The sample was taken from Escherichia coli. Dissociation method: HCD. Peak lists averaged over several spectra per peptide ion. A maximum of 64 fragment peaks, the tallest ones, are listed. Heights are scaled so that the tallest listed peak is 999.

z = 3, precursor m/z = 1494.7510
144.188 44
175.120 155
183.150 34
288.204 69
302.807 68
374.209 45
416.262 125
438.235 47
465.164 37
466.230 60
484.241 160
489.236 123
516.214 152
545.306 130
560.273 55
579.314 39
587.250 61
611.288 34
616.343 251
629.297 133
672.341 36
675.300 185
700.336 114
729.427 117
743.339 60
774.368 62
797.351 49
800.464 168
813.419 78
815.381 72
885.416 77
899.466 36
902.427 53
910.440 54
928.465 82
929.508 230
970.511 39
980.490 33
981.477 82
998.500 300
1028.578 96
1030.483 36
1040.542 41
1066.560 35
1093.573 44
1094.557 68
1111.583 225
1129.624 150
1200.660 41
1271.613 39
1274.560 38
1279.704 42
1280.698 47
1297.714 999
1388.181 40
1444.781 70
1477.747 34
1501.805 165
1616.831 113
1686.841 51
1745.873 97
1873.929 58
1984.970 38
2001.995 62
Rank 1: IAPASMEINALPSIADIPLYDADVQQEDGFPATVEALAEQIR - confident, 99%
Elemental formula: C198H313N49O67S
Calculated monoisotopic mass: 4481.2312 Da
Cleavages seen: 23 of 41
Order taken from the database: I1-E7, N9-A10, P12-I17, P18-V24
Peak annotations: 1297.71 y12; 998.50 b10; 616.34 y5; 929.51 y8; 1111.58 b11; 675.30 internal PLYDAD; 800.46 y7; 1501.81 y14; 484.24 internal PSIAD; 175.12 y1; 516.21 internal PASME; 1129.62 y10; 629.30 internal PASMEI; 545.31 y4; 416.26 y3; 489.24 internal PLYD; 729.43 y6; 700.34 b7; 1616.83 y15; 1745.87 y16; 1028.58 y9; 928.47 y17-18(2+); 981.48 b10-17; 813.42 b8; 1444.78 y13; 288.20 y2; 1094.56 b11-17; 2002.00 y18; 1873.93 y17; 560.27 internal PLYDA; 910.44 b9-17; 1280.70 y12-17; 374.21 internal PLY; 1093.57 b11-18; 1279.70 y12-18; 1200.66 y11; 1388.18 y25(2+); 970.51 a10; 1984.97 y18-17; 465.16 internal YDAD; 672.34 a7; 980.49 b10-18